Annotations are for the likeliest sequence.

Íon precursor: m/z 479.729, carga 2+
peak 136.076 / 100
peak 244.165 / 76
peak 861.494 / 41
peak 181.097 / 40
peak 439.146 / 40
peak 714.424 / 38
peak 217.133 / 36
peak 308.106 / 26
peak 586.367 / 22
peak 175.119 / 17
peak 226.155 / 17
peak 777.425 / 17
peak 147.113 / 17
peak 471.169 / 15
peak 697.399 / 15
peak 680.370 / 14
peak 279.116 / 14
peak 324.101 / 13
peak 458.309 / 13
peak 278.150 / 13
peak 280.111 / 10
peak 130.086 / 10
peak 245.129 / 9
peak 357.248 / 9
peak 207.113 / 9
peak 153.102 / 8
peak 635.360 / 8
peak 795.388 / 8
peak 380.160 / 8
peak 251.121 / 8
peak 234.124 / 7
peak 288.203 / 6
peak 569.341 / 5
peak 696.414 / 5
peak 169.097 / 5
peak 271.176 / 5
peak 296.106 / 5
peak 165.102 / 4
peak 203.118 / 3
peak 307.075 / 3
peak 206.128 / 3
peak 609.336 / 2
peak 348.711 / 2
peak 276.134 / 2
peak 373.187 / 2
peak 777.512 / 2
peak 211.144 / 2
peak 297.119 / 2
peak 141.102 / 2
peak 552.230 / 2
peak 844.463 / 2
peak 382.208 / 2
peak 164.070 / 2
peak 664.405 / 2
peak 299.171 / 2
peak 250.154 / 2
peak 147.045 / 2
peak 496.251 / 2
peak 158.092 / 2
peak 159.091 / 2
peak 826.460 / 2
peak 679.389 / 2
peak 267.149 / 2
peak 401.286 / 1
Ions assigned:
| m/z | ion |
|---|---|
| 147.113 | y1 +K |
| 244.165 | y2 +P |
| 357.248 | y3 +I |
| 635.360 | y5 +FM |
| 795.388 | y6 +C[+57.0215] |
| 324.101 | b2 +YC[+57.0215] |
| 471.169 | b3 +F |
| 130.086 | y1-NH3 |
| 226.155 | y2-H2O |
| 296.106 | a2 |
| 439.146 | internal-C[+57.0215]FM |
| 552.230 | internal-C[+57.0215]FMI |
| 136.076 | Imm-Y |
Possible peptides:
1) YC[+57.0215]FMIPK - 0.99
Modified residues: carbamidomethylation on C2
Monoisotopic mass: 957.4452 Da
Source protein: Cinnamyl alcohol dehydrogenase 1 (KK1_017659, A0A151T7W0)

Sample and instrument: Material from Cajanus cajan was analysed. Sample conditions: material: leaf. Proteolysis: trypsin. The measurements were made on Q Exactive HF.